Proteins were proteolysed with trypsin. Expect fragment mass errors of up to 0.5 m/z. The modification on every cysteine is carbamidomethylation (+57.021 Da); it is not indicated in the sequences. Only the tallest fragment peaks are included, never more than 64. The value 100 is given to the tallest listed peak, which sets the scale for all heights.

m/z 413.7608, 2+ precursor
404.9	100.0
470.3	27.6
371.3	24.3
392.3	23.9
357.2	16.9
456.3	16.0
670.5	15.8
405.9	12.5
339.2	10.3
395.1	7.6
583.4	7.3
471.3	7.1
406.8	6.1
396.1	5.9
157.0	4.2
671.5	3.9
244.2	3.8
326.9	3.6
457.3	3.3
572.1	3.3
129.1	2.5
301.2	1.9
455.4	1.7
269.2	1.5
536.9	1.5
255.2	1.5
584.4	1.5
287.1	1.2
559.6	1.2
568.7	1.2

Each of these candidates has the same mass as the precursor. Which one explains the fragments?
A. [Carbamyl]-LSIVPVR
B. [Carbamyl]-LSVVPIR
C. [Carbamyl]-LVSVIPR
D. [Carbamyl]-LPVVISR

Pick A, [Carbamyl]-LSIVPVR.

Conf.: 0.85
What each peak is:
371.3	y3+
470.3	y4+
583.4	y5+
670.5	y6+
244.2	b2+
357.2	b3+
456.3	b4+
339.2	b3-H2O+
129.1	a1+
404.9	prec-H2O++
457.3	b4+ M+1
471.3	y4+ M+1
584.4	y5+ M+1
671.5	y6+ M+1